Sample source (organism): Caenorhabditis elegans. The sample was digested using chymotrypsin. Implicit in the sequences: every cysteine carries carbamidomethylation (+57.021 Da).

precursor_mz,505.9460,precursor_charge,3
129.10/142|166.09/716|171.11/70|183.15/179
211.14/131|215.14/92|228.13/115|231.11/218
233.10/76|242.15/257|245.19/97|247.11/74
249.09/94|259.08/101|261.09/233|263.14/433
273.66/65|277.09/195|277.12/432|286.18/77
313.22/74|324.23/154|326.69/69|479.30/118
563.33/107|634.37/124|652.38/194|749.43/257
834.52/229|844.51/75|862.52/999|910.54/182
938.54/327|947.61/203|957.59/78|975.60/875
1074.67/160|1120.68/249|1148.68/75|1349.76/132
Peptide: KTIHTAPILVM[Oxidation]EF
Confidence: 99%
Also possible: none
Mods: oxidation on M11 | Calculated mass: 1514.8167 Da | Backbone bonds with an ion: 6 of 12 | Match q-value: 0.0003 | Source protein: U3 small nucleolar RNA-associated protein 13 C-terminal domain-containing protein (CELE_Y53C12B.1, O18215) | Residues: 105-117 | Measured neutral mass: 1514.816 Da | Order not fixed by the main ion series: K1-A6, M11-E12
Identified fragments:
y1 166.09
b6 652.38
b6++ 326.69
b7 749.43
b8 862.52
b9 975.60
b10 1074.67
y2-H2O 277.12
b5-H2O 563.33
b6-H2O 634.37
b8-H2O 844.51
b9-H2O 957.59
b9-H2O++ 479.30
a8 834.52
a9 947.61
internal PI-CO 183.15
internal PI 211.14
internal TI 215.14
internal VM[Oxidation] 247.11
internal M[Oxidation]E-CO 249.09
internal M[Oxidation]E-H2O 259.08
internal M[Oxidation]E 277.09
internal PIL 324.23